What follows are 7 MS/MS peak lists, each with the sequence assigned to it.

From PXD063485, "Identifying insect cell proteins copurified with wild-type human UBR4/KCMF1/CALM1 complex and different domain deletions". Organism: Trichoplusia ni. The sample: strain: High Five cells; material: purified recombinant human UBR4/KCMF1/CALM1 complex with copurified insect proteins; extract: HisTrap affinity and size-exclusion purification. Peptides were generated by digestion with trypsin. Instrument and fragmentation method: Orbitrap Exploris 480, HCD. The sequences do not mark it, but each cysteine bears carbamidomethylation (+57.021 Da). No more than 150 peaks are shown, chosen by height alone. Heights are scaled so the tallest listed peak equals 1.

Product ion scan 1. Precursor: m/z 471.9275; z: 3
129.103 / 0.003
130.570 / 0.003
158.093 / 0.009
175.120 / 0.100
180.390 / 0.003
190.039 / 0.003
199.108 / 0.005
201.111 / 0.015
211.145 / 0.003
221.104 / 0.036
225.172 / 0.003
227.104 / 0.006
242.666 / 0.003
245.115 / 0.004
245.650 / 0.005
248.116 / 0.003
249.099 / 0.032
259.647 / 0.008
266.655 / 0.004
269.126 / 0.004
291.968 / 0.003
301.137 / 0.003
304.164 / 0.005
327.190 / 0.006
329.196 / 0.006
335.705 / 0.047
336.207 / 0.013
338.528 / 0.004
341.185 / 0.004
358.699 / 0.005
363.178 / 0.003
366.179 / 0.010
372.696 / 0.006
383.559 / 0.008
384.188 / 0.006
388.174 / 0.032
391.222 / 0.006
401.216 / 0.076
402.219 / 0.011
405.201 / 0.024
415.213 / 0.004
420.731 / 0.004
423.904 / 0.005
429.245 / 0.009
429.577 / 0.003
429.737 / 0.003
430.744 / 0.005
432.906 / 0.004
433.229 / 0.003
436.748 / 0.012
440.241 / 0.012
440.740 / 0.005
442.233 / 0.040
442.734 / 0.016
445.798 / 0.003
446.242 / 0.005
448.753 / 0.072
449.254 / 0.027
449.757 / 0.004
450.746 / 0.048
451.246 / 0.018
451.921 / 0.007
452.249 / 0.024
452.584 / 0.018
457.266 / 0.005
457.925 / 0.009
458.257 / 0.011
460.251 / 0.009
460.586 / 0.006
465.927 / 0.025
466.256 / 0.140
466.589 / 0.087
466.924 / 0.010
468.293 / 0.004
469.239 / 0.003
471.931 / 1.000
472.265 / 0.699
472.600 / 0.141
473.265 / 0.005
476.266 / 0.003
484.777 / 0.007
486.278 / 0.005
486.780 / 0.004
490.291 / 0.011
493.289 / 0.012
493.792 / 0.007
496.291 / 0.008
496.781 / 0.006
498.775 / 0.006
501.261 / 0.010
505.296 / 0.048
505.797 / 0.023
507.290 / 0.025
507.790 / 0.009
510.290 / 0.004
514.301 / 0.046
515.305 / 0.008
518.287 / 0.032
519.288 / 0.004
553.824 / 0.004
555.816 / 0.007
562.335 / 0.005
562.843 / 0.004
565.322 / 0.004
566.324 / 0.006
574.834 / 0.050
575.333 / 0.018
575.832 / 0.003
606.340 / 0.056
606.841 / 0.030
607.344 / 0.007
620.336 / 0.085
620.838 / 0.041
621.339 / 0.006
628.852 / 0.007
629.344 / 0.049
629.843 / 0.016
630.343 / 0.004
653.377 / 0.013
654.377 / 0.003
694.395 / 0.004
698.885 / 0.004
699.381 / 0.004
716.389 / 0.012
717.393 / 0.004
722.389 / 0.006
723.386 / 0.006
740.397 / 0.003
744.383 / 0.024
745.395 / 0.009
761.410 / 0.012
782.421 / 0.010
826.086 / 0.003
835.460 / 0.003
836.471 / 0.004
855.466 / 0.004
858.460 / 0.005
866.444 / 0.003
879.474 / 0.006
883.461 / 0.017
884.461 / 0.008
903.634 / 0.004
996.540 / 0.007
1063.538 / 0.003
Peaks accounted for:
y1 175.120
y2 304.164
y3 401.216
y3²⁺ 201.111
y4 514.301
y5²⁺ 335.705
y7²⁺ 448.753
y8²⁺ 505.296
b2 249.099
b3 405.201
b4 518.287
b4²⁺ 259.647
b6 744.383
b6²⁺ 372.696
b7²⁺ 450.746
b8²⁺ 507.290
b9²⁺ 555.816
b10²⁺ 620.336
y1-NH3 158.093
y3-NH3 384.188
y4-H2O 496.291
y5-NH3 653.377
y5-NH3²⁺ 327.190
y6-NH3 782.421
y6-H2O²⁺ 391.222
y7-NH3 879.474
y7-NH3²⁺ 440.241
y8-NH3²⁺ 496.781
y9-NH3²⁺ 574.834
b3-NH3 388.174
b4-NH3 501.261
b7-NH3 883.461
b7-NH3²⁺ 442.233
b8-NH3 996.540
b8-NH3²⁺ 498.775
a2 221.104
a4 490.291
a6 716.389
p-H2O³⁺ 465.927
p-NH3³⁺ 466.256
p³⁺ 471.931
int(PE-CO) 199.108
int(LP) 211.145
int(PE) 227.104
int(PERLPE) 722.389
y5²⁺ iso1 336.207
y3 iso1 402.219
y7-NH3²⁺ iso1 440.740
b7-NH3²⁺ iso1 442.734
y7²⁺ iso1 449.254
y7²⁺ iso2 449.757
b7²⁺ iso1 451.246
p-NH3³⁺ iso1 466.589
p-NH3³⁺ iso2 466.924
p³⁺ iso1 472.265
p³⁺ iso2 472.600
y8²⁺ iso1 505.797
b8²⁺ iso1 507.790
y4 iso1 515.305
b4 iso1 519.288
y9-NH3²⁺ iso1 575.333
y9-NH3²⁺ iso2 575.832
b10²⁺ iso1 620.838
b10²⁺ iso2 621.339
y5-NH3 iso1 654.377
a6 iso1 717.393
b7-NH3 iso1 884.461
Top hit: [Gln->pyro-Glu]-QHRLPERLPER (confidence 99%)
Backbone bonds with an ion: 8 of 10; Observed mass: 1412.761 Da

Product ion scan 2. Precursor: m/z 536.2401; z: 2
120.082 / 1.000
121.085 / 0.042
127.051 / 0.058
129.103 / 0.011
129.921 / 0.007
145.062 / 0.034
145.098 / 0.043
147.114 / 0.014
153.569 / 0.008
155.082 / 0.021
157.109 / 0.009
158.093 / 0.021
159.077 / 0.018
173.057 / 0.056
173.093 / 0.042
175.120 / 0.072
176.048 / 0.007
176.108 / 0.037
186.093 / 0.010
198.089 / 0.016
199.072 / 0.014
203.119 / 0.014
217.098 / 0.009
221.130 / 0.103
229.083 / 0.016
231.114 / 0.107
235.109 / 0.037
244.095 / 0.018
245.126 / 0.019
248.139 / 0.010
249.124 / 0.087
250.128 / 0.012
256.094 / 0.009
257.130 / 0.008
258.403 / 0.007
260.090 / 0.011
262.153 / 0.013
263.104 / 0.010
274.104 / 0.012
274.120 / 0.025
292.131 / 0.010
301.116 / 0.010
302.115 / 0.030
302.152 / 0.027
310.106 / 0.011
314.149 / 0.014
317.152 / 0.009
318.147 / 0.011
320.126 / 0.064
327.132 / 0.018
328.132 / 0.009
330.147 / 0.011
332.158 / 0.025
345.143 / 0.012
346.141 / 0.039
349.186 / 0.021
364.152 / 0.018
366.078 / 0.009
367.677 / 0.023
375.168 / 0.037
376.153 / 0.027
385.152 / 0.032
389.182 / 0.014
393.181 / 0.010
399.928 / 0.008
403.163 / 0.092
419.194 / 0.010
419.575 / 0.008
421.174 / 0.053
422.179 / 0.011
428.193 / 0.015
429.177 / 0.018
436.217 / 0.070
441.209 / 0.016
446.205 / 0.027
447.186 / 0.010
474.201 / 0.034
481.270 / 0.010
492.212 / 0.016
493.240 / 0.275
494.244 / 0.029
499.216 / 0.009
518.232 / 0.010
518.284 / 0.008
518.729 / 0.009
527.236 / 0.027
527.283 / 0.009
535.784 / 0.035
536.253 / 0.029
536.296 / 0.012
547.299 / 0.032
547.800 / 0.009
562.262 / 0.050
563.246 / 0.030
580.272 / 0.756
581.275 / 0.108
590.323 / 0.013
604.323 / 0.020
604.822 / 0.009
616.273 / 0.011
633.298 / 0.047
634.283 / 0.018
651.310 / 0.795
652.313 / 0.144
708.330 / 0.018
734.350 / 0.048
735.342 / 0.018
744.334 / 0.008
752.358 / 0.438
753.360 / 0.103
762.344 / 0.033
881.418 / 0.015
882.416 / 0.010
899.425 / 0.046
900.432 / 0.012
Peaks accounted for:
y1 175.120
y2 262.153
y3 349.186
y4 436.217
y5 493.240
y6 580.272
y7 651.310
y8 752.358
y9 899.425
b2 173.057
b3 320.126
b4 421.174
b5 492.212
y1-H2O 157.109
y1-NH3 158.093
y2-NH3 245.126
y3-NH3 332.158
y4-NH3 419.194
y6-H2O 562.262
y6-NH3 563.246
y7-H2O 633.298
y7-NH3 634.283
y7-H2O²⁺ 317.152
y8-H2O 734.350
y8-H2O²⁺ 367.677
y9-H2O 881.418
y9-H2O²⁺ 441.209
y10-NH3²⁺ 499.216
b3-H2O 302.115
b4-H2O 403.163
b5-H2O 474.201
a2 145.062
a3 292.131
a4 393.181
p-H2O²⁺ 527.236
int(TA-CO) 145.098
int(TA-H2O) 155.082
int(AS) 159.077
int(TA) 173.093
int(FT-CO) 221.130
int(FT-H2O) 231.114
int(DF-CO) 235.109
int(FT) 249.124
int(DF) 263.104
int(DFT-H2O) 346.141
int(DFT) 364.152
imm(F) 120.082
imm(F) iso1 121.085
int(FT) iso1 250.128
b4 iso1 422.179
y5 iso1 494.244
y6 iso1 581.275
y7 iso1 652.313
y8 iso1 753.360
y9-H2O iso1 882.416
y9 iso1 900.432
Top hit: GDFTASGSSSR (confidence 99%)
Backbone bonds with an ion: 9 of 10; Observed mass: 1070.466 Da

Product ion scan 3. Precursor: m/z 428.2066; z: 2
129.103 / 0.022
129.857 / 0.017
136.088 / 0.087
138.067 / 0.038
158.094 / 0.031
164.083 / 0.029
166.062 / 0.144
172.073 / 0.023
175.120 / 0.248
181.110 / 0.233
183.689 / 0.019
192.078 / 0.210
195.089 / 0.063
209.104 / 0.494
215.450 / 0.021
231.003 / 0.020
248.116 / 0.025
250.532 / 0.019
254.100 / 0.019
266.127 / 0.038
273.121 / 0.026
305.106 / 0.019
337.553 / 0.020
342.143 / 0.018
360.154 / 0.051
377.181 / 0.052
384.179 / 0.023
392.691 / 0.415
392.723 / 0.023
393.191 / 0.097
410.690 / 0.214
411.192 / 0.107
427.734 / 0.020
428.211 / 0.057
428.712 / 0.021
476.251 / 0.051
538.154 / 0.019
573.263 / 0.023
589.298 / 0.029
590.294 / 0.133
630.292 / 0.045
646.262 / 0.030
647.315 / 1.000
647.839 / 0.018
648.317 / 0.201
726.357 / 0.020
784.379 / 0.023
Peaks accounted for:
y1 175.120
y3 377.181
y4 476.251
y5 590.294
y6 647.315
y7 784.379
y7²⁺ 392.691
b2 209.104
b3 266.127
y1-NH3 158.094
y2-NH3 273.121
y3-NH3 360.154
y5-NH3 573.263
y6-NH3 630.292
y7-NH3²⁺ 384.179
b3-H2O 248.116
a2 181.110
p²⁺ 428.211
int(GN) 172.073
int(HG) 195.089
y7²⁺ iso1 393.191
p²⁺ iso1 428.712
y6 iso1 648.317
Top hit: AHGNVSDR (confidence 99%)
Backbone bonds with an ion: 6 of 7; Observed mass: 854.399 Da

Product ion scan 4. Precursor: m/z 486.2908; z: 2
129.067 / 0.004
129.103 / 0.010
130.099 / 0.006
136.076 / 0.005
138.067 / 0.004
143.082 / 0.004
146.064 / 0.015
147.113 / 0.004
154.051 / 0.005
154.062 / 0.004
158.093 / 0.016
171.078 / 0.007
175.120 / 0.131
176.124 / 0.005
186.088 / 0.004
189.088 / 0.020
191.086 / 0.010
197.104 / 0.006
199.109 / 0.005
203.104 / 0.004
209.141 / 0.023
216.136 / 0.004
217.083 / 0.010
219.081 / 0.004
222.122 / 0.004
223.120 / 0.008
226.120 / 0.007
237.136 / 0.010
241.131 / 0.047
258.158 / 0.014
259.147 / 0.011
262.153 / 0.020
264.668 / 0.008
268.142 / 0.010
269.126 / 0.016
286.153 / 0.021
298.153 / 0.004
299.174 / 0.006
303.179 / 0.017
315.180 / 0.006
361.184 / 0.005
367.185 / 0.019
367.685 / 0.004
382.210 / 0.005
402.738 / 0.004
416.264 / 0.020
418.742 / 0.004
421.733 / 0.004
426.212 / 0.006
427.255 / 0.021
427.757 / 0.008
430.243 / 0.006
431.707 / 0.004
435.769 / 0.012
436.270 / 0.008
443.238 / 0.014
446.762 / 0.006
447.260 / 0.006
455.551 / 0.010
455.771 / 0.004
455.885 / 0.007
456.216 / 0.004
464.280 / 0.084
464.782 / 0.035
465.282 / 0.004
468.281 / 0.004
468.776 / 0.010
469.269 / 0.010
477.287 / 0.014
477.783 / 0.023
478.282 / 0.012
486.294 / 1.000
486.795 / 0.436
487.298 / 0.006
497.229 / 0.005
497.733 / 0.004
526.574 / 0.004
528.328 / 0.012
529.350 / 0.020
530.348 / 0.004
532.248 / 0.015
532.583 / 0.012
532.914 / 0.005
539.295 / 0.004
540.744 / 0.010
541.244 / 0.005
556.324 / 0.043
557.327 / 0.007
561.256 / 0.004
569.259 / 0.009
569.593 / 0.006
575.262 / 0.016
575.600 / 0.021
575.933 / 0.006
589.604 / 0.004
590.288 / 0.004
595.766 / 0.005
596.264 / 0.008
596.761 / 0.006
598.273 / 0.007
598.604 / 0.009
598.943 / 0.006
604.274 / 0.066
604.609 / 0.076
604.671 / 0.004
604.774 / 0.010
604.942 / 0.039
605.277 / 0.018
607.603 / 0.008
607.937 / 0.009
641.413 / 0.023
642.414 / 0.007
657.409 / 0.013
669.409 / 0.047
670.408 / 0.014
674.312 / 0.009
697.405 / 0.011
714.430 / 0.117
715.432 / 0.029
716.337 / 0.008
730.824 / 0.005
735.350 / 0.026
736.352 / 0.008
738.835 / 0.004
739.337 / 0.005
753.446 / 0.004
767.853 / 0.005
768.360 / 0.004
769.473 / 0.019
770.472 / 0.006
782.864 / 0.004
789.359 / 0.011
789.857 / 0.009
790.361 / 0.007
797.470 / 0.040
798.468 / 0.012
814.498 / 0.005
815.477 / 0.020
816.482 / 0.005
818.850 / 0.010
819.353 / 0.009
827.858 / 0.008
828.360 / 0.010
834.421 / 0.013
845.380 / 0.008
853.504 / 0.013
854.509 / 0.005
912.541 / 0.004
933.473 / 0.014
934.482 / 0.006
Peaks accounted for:
y1 175.120
y2 303.179
y3 416.264
y4 529.350
y5 657.409
y6 714.430
y7²⁺ 435.769
b2 258.158
b3 315.180
b4 443.238
b4²⁺ 222.122
b5 556.324
b6 669.409
b7 797.470
y1-NH3 158.093
y2-NH3 286.153
y6-NH3 697.405
y7-NH3 853.504
y7-NH3²⁺ 427.255
b2-NH3 241.131
b3-NH3 298.153
b4-NH3 426.212
b5-NH3 539.295
a5 528.328
a6 641.413
a7 769.473
p-H2O²⁺ 477.287
p-NH3²⁺ 477.783
p²⁺ 486.294
int(GQ) 186.088
int(GQL) 299.174
y1 iso1 176.124
y7-NH3²⁺ iso1 427.757
y7²⁺ iso1 436.270
p-NH3²⁺ iso1 478.282
p²⁺ iso1 486.795
p²⁺ iso2 487.298
y4 iso1 530.348
b5 iso1 557.327
a6 iso1 642.414
b6 iso1 670.408
y6 iso1 715.432
a7 iso1 770.472
b7 iso1 798.468
y7-NH3 iso1 854.509
Top hit: TRGQLIQR (confidence 99%)
Backbone bonds with an ion: 7 of 7; Observed mass: 970.567 Da

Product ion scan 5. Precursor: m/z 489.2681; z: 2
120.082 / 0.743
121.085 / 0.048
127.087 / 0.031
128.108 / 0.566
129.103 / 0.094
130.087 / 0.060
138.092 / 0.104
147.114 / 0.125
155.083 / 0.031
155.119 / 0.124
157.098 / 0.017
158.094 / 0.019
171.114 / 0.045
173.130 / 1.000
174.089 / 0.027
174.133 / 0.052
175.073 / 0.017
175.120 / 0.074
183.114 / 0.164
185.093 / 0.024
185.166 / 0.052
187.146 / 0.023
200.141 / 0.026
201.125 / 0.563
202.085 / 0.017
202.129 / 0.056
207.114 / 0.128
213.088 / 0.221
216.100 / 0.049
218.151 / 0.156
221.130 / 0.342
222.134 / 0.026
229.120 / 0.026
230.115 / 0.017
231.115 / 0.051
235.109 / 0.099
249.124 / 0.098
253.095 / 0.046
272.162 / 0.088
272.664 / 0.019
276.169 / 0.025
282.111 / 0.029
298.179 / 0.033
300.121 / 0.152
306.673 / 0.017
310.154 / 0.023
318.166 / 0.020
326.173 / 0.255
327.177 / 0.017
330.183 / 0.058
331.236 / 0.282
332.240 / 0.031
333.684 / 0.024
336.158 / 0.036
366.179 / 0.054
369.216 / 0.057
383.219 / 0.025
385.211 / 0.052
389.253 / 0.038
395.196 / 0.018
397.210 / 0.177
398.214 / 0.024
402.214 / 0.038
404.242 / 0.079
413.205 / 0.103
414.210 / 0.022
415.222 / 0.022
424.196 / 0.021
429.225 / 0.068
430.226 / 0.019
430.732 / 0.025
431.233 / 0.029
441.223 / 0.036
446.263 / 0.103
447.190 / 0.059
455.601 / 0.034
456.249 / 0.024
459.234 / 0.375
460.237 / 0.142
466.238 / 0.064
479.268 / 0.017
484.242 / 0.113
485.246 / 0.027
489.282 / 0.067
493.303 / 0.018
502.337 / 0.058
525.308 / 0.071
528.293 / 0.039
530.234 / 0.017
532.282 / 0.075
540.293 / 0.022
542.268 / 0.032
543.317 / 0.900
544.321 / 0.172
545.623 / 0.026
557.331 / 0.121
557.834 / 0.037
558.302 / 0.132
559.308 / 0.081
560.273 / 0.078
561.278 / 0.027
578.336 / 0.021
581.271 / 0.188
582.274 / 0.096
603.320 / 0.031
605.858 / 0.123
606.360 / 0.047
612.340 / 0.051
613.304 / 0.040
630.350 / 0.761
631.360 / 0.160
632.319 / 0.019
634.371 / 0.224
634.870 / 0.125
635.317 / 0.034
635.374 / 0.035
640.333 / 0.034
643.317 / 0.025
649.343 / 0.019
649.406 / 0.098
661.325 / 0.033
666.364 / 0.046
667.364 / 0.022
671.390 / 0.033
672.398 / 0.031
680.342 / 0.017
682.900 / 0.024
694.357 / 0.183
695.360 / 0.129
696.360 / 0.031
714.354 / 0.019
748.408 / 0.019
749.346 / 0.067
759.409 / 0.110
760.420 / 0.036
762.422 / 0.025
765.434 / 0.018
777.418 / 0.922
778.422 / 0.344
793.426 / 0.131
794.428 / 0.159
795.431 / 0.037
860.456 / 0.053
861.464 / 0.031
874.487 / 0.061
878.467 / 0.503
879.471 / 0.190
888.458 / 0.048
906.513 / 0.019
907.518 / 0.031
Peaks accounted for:
y1 147.114
y2 218.151
y3 331.236
y4 446.263
y5 543.317
y5²⁺ 272.162
y6 630.350
y7 777.418
y8 878.467
b2 201.125
b5 532.282
y1-H2O 129.103
y1-NH3 130.087
y2-H2O 200.141
y5-H2O 525.308
y6-H2O 612.340
y6-H2O²⁺ 306.673
y7-H2O 759.409
y8-H2O 860.456
y8-H2O²⁺ 430.732
b2-H2O 183.114
b3-H2O 330.183
a2 173.130
int(SP-CO) 157.098
int(SP) 185.093
int(FS-CO) 207.114
int(PD) 213.088
int(TF-CO) 221.130
int(DL) 229.120
int(TF-H2O) 231.115
int(FS) 235.109
int(TF) 249.124
int(SPD-H2O) 282.111
int(SPD) 300.121
int(PDL) 326.173
int(TFS) 336.158
int(PDLA) 397.210
int(SPDL) 413.205
int(FSPD) 447.190
imm(F) 120.082
imm(F) iso1 121.085
a2 iso1 174.133
b2 iso1 202.129
int(TF-CO) iso1 222.134
y5²⁺ iso1 272.664
int(PDL) iso1 327.177
y3 iso1 332.240
int(PDLA) iso1 398.214
int(SPDL) iso1 414.210
y5 iso1 544.321
y7 iso1 778.422
y8-H2O iso1 861.464
y8 iso1 879.471
Top hit: VTFSPDLAK (confidence 99%)
Backbone bonds with an ion: 8 of 8; Observed mass: 976.522 Da

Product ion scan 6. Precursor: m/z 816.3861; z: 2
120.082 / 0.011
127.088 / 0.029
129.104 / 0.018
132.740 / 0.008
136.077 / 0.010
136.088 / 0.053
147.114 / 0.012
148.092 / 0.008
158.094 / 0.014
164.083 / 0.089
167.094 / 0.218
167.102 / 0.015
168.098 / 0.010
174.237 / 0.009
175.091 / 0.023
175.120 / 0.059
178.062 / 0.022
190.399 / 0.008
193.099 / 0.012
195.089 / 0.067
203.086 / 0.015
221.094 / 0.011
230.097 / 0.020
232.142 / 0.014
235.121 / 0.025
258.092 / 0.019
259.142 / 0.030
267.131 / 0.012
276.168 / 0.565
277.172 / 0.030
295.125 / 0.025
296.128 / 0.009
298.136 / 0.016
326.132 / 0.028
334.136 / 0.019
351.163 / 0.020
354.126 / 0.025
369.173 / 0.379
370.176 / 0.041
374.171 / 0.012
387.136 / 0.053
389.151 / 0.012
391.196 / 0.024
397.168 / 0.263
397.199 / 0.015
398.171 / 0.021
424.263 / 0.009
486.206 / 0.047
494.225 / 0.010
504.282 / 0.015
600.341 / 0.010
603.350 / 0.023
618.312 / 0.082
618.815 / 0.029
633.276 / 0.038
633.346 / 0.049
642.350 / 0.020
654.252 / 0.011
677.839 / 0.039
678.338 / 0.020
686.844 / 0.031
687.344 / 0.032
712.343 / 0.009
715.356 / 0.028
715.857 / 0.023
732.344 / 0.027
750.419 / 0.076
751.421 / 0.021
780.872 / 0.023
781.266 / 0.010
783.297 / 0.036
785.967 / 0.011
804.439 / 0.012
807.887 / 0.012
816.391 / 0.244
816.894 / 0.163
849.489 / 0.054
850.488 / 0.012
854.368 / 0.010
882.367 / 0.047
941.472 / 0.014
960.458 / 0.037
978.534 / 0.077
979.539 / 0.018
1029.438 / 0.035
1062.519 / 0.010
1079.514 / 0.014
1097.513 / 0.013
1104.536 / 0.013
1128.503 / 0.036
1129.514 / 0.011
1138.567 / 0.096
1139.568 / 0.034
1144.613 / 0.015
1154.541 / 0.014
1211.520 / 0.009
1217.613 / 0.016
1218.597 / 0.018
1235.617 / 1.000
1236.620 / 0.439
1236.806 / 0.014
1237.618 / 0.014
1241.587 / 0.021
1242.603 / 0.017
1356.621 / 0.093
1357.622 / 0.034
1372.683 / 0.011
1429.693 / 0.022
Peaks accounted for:
y1 175.120
y2 276.168
y3 391.196
y4 504.282
y5 603.350
y6 750.419
y7 849.489
y8 978.534
y9 1138.567
y10 1235.617
y10²⁺ 618.312
y11 1372.683
y11²⁺ 686.844
y12 1429.693
y12²⁺ 715.356
y13²⁺ 780.872
b2 203.086
b4 397.168
b5 494.225
b6 654.252
b7 783.297
b8 882.367
b9 1029.438
b10 1128.503
b11 1241.587
b12 1356.621
y1-NH3 158.094
y2-NH3 259.142
y3-NH3 374.171
y10-H2O 1217.613
y10-NH3 1218.597
y11-H2O²⁺ 677.839
a2 175.091
a4 369.173
a8 854.368
p-NH3²⁺ 807.887
p²⁺ 816.391
int(GH-CO) 167.094
int(GH) 195.089
int(PC-CO) 230.097
int(HP) 235.121
int(PC) 258.092
int(MGH) 326.132
int(PCE) 387.136
int(CEV) 389.151
int(PCEV) 486.206
int(PCEVF) 633.276
int(PCEVFV) 732.344
imm(F) 120.082
int(GH-CO) iso1 168.098
y2 iso1 277.172
a4 iso1 370.176
b4 iso1 398.171
y10²⁺ iso1 618.815
y11-H2O²⁺ iso1 678.338
y11²⁺ iso1 687.344
y12²⁺ iso1 715.857
y6 iso1 751.421
p²⁺ iso1 816.894
y7 iso1 850.488
y8 iso1 979.539
b10 iso1 1129.514
y9 iso1 1139.568
y10 iso1 1236.620
y10 iso2 1237.618
b12 iso1 1357.622
Top hit: AMGHPCEVFVIDTR (confidence 99%)
Backbone bonds with an ion: 13 of 13; Observed mass: 1630.758 Da

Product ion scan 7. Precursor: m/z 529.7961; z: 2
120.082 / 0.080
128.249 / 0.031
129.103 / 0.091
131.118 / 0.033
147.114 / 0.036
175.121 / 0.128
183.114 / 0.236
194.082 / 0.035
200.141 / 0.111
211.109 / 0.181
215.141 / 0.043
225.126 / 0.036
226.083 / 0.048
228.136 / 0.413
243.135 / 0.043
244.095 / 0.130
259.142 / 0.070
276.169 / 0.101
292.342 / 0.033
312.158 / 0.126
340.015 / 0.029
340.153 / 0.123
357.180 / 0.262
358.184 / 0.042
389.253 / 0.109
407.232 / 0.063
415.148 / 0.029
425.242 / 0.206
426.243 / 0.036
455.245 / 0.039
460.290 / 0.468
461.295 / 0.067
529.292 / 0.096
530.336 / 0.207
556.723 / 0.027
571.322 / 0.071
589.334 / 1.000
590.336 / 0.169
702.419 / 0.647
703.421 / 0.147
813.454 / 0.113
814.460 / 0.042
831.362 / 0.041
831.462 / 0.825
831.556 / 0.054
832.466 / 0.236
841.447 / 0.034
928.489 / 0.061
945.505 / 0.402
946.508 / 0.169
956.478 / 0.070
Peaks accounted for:
y1 175.121
y2 276.169
y3 389.253
y4 460.290
y5 589.334
y6 702.419
y7 831.462
y8 945.505
b2 228.136
b3 357.180
y2-NH3 259.142
y5-H2O 571.322
y7-H2O 813.454
y7-H2O²⁺ 407.232
b2-NH3 211.109
b3-NH3 340.153
a2 200.141
int(IT) 215.141
int(EL-H2O) 225.126
int(NE-H2O) 226.083
int(EL) 243.135
int(NE) 244.095
b3 iso1 358.184
y4 iso1 461.295
y5 iso1 590.336
y6 iso1 703.421
y7-H2O iso1 814.460
y7 iso1 832.466
y8 iso1 946.508
Top hit: LNELEAITR (confidence 99%)
Backbone bonds with an ion: 8 of 8; Observed mass: 1057.578 Da